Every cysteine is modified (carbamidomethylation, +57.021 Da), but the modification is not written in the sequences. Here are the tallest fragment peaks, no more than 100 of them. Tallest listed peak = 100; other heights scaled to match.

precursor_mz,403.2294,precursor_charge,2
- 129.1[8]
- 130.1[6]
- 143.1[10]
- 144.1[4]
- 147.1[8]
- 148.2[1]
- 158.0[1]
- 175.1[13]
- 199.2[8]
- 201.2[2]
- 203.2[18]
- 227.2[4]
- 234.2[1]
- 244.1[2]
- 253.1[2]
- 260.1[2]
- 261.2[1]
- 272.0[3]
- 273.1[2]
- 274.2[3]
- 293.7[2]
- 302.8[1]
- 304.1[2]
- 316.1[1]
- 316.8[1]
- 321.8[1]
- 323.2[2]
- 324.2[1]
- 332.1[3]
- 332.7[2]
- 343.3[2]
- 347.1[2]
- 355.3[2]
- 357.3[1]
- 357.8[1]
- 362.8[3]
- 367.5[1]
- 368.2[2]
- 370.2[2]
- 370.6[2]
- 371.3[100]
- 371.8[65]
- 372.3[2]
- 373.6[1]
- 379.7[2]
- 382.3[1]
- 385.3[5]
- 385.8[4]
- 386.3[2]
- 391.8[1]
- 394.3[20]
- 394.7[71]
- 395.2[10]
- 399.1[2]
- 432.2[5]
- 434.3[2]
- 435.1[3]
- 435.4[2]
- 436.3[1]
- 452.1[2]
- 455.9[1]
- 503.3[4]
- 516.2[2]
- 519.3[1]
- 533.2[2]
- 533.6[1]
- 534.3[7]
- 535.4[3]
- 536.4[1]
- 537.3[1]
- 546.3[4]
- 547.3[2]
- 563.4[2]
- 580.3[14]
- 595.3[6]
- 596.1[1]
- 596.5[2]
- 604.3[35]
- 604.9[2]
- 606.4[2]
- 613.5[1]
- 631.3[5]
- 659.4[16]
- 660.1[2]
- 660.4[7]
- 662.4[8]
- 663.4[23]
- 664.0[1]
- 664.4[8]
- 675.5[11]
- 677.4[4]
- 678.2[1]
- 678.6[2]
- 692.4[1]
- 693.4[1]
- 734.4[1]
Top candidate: SIAVYPR
Probability correct: 0.70
Interpreted peaks: y(1) = 175.1, y(3) = 435.1, b(4) = 371.3, b(6) = 631.3, a(4) = 343.3, p-H2O++ = 394.3

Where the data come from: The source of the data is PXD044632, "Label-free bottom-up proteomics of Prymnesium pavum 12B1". Species sampled: Prymnesium parvum. Conditions of this sample: strain: 12B1; material: lyophilized cell pellet; extract: tryptic peptides (urea/SDS lysate). Enzyme used for proteolysis: trypsin. Tandem mass spectra were obtained on Orbitrap Fusion by means of CID fragmentation. Fragment m/z values are accurate only to about 0.5.